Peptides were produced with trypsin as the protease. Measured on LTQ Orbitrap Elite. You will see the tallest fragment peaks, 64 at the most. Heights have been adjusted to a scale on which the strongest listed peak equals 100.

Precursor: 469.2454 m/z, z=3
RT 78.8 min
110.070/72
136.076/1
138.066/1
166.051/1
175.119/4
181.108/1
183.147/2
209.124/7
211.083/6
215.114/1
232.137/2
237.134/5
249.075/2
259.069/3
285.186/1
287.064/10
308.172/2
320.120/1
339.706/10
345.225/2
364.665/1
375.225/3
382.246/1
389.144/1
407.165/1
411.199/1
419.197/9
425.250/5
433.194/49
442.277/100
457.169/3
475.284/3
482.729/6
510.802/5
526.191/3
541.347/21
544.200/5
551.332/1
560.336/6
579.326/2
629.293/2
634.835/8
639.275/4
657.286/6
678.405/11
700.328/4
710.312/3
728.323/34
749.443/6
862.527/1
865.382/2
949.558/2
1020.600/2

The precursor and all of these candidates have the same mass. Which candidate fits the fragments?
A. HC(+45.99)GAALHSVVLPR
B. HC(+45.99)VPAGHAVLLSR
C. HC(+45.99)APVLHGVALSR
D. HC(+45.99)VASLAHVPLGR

It's D: HC(+45.99)VASLAHVPLGR. b and y ion matches: 4 for A, 6 for B, 4 for C and 24 for D.

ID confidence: very high, 99%
Explained peaks: 110.070 [imm. H], 175.119 [y1+], 215.114 [y2-NH3+], 237.134 [internal HV], 249.075 [internal C(+45.99)V], 259.069 [a2+], 287.064 [b2+], 308.172 [internal AHV], 339.706 [y6++], 345.225 [y3+], 364.665 [b7++], 375.225 [y7++], 425.250 [y4-NH3+], 433.194 [b8++], 442.277 [y4+], 457.169 [b4+], 475.284 [y9++], 482.729 [b9++], 510.802 [y10++], 526.191 [b5-H2O+], 541.347 [y5+], 544.200 [b5+], 551.332 [y11-H2O++], 560.336 [y11++], 629.293 [a6+], 634.835 [y12++], 639.275 [b6-H2O+], 657.286 [b6+], 678.405 [y6+], 700.328 [a7+], 710.312 [b7-H2O+], 728.323 [b7+], 749.443 [y7+], 862.527 [y8+], 865.382 [b8+], 949.558 [y9+], 1020.600 [y10+]